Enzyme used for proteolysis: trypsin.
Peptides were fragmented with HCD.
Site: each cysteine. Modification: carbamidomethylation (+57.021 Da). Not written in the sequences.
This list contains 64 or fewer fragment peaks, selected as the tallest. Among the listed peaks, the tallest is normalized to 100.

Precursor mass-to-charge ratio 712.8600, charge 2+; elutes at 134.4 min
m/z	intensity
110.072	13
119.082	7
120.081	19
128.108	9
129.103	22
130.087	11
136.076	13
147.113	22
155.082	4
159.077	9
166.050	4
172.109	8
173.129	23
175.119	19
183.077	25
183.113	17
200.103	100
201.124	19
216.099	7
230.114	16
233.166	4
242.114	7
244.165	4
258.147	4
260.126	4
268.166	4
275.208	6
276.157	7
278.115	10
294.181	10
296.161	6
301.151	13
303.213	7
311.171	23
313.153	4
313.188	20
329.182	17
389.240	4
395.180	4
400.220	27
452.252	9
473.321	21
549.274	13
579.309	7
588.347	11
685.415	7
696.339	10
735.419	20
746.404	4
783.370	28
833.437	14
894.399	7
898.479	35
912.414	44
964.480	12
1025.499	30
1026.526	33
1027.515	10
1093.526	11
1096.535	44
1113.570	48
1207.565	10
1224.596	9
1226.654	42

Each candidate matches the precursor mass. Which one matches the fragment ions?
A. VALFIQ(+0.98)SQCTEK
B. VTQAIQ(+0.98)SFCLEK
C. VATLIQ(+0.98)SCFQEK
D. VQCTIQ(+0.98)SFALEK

Best fit: B

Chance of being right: 99%
Fragment ions:
ion	m/z
y9	1096.535
y7	912.414
y8	1025.499
y6	783.370
b4	400.220
b3-18	311.171
a2	173.129
y1	147.113
y1-18	129.103
int(QAI)	313.188
b2	201.124
Imm-F	120.081
b2-18	183.113
b3	329.182
y4	549.274
int(TQA)	301.151
y1-17	130.087
y10-17	1207.565
y5	696.339
y10	1224.596
y7-18	894.399
y2	276.157
y2-18	258.147
y3	389.240